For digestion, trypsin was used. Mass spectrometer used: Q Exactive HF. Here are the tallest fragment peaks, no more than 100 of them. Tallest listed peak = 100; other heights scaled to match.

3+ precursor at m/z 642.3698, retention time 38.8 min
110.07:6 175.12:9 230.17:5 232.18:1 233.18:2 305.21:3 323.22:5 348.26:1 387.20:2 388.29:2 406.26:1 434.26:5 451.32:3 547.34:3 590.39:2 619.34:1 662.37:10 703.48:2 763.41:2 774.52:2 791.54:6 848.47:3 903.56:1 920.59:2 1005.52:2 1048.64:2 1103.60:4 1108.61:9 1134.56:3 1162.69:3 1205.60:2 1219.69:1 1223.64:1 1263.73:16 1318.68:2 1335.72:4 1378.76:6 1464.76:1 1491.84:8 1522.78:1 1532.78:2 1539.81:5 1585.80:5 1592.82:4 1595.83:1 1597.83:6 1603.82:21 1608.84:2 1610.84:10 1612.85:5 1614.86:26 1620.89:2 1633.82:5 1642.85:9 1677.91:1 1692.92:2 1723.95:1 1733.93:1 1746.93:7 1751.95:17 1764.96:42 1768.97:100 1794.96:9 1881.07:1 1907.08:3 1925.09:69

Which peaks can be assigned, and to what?
y1 +R at 175.12, y4 +ALK[TMTpro] at 791.54, y5 +E at 920.59, y6 +Q at 1048.64, y7 +N at 1162.69, y8 +T at 1263.73, y9 +N[Deamidated] at 1378.76, y10 +I at 1491.84, b1 +[TMTpro]-E at 434.26, b2 +I at 547.34, b3 +N[Deamidated] at 662.37, b4 +T at 763.41, b6 +NQ at 1005.52, b7 +E at 1134.56, b8 +A at 1205.60, b9 +L at 1318.68, y2-NH3 at 590.39, y3-NH3 at 703.48, y4-NH3 at 774.52, y5-NH3 at 903.56, a1 at 406.26, precursor at 1925.09, intact tag at 305.21

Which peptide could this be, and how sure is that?
- [TMTpro]-EIN[Deamidated]TNQEALK[TMTpro]R	very high, 99%

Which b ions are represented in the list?
b1, b2, b3, b4, b6, b7, b8 and b9.

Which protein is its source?
V-type proton ATPase 116 kDa subunit a 1 (Atp6v0a1, P25286), residues 110 to 120.